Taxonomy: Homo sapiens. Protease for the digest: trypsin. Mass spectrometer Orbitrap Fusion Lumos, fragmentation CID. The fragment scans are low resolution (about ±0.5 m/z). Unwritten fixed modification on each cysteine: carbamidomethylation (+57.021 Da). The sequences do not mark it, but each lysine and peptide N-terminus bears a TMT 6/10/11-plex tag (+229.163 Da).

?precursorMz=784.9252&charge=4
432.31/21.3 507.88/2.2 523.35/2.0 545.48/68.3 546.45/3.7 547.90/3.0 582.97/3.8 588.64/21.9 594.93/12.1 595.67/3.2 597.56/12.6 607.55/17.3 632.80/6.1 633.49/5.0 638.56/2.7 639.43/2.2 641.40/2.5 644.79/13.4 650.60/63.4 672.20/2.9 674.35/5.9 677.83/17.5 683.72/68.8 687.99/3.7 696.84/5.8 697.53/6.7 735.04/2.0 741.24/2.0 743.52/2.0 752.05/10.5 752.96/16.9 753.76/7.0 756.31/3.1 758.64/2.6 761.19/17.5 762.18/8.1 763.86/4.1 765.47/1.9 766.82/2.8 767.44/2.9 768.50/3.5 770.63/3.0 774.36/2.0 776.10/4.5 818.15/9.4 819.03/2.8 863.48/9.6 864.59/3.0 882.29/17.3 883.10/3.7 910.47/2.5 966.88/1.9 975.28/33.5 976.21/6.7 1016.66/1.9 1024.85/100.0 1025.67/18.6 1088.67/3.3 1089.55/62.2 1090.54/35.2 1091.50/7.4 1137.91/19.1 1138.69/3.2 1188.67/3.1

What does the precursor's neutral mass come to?
Neutral mass = 4 × (m/z − 1.00728) = 3135.672 Da.

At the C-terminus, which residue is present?
Lysine, i.e. K.

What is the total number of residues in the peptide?
24 residues long.

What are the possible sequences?
VLRPQVTAVAQQNQGEVPEPQDM[Oxidation]K (99%)

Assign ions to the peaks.
y5++	432.31
y2	523.35
y7++	545.48
y8++	594.93
b9++	597.56
y11++ or b12-H2O++	752.05
b12++	761.19
b13++	818.15
y5	863.48
y5 isotope	864.59
b14++	882.29
b16++	975.28
b17++	1024.85
y7	1089.55
y7 isotope	1090.54
b19++	1137.91
y8	1188.67